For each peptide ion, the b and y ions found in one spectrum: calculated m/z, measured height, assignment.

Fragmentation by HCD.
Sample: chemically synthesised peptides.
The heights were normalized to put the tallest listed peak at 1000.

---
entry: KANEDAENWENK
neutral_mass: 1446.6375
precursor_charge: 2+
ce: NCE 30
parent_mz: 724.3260
mz: [147.113,200.139,261.156,314.182,390.198,443.225,529.731,558.252,576.278,594.252,629.289,690.321,758.332,819.363,872.374,890.400,1005.427,1058.454,1134.470,1187.496,1248.513,1301.539,1319.550]
intensity: [259,185,1000,123,247,123,49,284,222,49,148,259,272,148,420,407,383,321,198,469,494,148,531]
ann: ["y1","b2","y2","b3","y3","b4","b9++","b5","y4","b10++","b6","y5","b7","y6","b8","y7","y8","b9","y9","b10","y10","b11","y11"]

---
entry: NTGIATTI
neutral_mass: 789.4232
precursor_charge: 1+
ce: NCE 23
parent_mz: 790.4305
mz: [216.098,233.150,273.119,334.197,386.203,405.234,457.241,518.318,558.288,575.340,659.336,676.388]
intensity: [237,82,536,82,979,217,1000,103,845,196,454,124]
ann: ["b2","y2","b3","y3","b4","y4","b5","y5","b6","y6","b7","y7"]

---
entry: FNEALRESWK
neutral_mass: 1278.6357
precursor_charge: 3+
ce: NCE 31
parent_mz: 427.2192
mz: [147.113,262.119,333.192,353.188,391.161,409.730,420.224,445.248,509.769,549.267,566.791,705.368,818.452,889.489,1018.532]
intensity: [590,180,170,90,10,250,130,440,680,280,1000,130,200,360,40]
ann: ["y1","b2","y2","y5++","b3","y6++","y3","y7++","y8++","y4","y9++","y5","y6","y7","y8"]